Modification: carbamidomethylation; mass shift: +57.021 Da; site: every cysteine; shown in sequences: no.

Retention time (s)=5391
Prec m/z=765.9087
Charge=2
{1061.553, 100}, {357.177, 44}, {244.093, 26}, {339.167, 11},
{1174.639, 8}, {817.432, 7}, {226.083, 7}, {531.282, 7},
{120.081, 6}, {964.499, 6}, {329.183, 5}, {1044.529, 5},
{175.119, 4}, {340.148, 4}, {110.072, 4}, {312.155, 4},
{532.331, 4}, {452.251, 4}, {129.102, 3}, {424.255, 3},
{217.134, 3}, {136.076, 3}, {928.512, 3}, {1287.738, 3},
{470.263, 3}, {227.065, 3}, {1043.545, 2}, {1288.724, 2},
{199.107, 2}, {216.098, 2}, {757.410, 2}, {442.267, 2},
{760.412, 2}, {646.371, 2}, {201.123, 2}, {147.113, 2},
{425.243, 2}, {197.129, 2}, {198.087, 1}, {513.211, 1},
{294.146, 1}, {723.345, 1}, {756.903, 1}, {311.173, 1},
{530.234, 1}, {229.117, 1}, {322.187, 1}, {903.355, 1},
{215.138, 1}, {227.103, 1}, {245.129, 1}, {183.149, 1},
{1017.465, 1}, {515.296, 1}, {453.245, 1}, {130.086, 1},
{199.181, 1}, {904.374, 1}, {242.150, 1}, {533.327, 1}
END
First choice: QDIIPFGNNPIFR (0.99)
Formula: C71H107N19O19
Theoretical neutral mass: 1529.7991 Da
Error: +2.5 ppm
Intensity explained: 85%
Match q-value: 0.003
Species: Homo sapiens
Neutral mass: 1529.803 Da
Peptide ends: one end was not made by the enzyme
What each peak is: 175.119 [y1] | 322.187 [y2] | 532.331 [y4] | 646.371 [y5] | 760.412 [y6] | 817.432 [y7] | 964.499 [y8] | 1061.553 [y9] | 531.282 [y9(2+)] | 1174.639 [y10] | 1287.738 [y11] | 244.093 [b2] | 357.177 [b3] | 470.263 [b4] | 515.296 [y4-17] | 1044.529 [y9-17] | 226.083 [b2-18] | 227.065 [b2-17] | 339.167 [b3-18] | 340.148 [b3-17] | 452.251 [b4-18] | 216.098 [a2] | 329.183 [a3] | 442.267 [a4] | 756.903 [precursor-18(2+)] | 201.123 [int DI-28] | 217.134 [int PF-28] | 229.117 [int DI] | 245.129 [int PF] | 530.234 [int PFGNN] | 120.081 [imm F] | 757.410 [precursor-18(2+) iso1]

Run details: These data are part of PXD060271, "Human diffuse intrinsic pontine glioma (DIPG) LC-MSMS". The biological material was derived from Homo sapiens. The sample: material: cells; extract: anti-Flag immunoprecipitation. Digestion was done with trypsin. The mass spectrometer used was Q Exactive HF, with HCD as the fragmentation method.